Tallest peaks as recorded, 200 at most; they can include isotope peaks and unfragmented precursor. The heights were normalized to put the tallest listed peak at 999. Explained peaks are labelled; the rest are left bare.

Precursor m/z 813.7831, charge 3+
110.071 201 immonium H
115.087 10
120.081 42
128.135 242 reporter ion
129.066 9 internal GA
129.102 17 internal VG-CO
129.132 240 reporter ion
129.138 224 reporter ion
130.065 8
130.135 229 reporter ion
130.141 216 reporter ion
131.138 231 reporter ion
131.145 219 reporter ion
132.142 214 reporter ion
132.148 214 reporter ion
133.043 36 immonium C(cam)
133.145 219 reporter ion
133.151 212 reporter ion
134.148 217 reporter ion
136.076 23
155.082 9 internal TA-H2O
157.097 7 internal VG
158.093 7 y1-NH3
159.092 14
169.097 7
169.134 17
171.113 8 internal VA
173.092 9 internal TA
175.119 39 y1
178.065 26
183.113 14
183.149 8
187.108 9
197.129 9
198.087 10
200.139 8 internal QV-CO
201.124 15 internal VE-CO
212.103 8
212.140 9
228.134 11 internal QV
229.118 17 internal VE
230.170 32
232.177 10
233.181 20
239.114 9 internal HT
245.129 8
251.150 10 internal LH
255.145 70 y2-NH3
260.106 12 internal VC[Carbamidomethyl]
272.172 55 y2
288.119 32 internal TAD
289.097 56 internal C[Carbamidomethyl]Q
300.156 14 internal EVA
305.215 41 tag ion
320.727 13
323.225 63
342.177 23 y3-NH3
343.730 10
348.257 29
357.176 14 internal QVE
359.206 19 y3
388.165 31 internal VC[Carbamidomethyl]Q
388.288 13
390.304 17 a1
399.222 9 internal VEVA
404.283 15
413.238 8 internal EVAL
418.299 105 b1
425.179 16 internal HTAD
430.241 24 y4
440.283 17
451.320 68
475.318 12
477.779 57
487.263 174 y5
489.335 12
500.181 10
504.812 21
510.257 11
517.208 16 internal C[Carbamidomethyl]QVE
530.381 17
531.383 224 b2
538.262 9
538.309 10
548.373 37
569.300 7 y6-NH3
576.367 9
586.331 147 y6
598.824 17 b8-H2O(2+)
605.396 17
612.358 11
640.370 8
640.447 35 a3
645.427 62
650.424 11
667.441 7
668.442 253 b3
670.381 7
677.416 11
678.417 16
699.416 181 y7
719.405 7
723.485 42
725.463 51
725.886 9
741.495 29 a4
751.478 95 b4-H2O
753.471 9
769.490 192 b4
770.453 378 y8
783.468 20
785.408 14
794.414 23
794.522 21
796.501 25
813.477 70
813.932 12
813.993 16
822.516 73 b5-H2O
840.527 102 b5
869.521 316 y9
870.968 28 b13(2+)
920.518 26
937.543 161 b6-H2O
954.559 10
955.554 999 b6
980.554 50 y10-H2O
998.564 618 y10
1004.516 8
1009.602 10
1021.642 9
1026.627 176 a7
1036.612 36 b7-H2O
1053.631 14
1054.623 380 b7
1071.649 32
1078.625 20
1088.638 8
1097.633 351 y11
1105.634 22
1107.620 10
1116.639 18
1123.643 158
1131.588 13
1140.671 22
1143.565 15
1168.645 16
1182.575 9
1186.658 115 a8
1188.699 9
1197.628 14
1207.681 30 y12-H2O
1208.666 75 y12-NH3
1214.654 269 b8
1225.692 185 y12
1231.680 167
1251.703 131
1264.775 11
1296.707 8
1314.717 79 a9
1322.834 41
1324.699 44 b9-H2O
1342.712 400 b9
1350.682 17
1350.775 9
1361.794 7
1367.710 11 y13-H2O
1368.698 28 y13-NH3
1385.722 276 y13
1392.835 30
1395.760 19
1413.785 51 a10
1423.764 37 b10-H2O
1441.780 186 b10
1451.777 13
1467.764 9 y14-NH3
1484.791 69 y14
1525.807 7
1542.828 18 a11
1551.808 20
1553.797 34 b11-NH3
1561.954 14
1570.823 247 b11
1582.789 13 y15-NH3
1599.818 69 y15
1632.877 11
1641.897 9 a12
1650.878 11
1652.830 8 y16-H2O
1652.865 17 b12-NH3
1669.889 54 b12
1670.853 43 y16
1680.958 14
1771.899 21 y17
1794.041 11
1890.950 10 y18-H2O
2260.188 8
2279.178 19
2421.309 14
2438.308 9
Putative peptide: [TMTpro]-LLHTADVC[Carbamidomethyl]QVEVALVGASPR - 0.99
Mods: a TMTpro tag on the N-terminus and carbamidomethylation on C8
Error: -0.1 ppm
Bonds covered: 19 of 19
Neutral mass: 2438.327 Da
Residues whose order the peaks leave open: none

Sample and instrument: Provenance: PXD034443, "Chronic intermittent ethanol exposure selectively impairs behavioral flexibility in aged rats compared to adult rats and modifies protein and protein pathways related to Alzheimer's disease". The origin of the sample is Rattus norvegicus. Sample details: material: hippocampus; time: aged (70 weeks old at start); tmt mix: ethanol gavage and water gavage rats; fraction: 6. Cleaved with trypsin. MS/MS acquired on Q Exactive HF.